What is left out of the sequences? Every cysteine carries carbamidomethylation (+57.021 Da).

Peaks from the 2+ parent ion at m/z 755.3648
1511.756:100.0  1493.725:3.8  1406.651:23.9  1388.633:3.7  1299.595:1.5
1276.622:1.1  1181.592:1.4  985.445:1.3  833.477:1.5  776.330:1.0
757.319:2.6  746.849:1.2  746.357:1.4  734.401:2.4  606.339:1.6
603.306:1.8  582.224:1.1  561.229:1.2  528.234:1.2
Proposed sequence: SQNTDMVQK[hydroxyisobutyryl]SASK [unlikely]; SQNTDMVQKSASK[hydroxyisobutyryl] [unlikely]
Localization is not certain.
Observed mass: 1508.715 Da
Fragment annotation for the leading candidate: 734.401 y6 | 606.339 y5 | 833.477 y7 | 746.357 precursor-H2O²⁺ | 746.849 precursor-NH3²⁺ | 1276.622 y11-H2O | 776.330 b7

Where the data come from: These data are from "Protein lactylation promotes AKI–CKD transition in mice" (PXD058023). The sample was taken from Mus musculus. Conditions of this sample: material: kidney. The sample was digested using trypsin. Acquisition instrument: timsTOF Pro. The peak lists were processed by MaxQuant, which moves fragments of known charge to their 1+ m/z.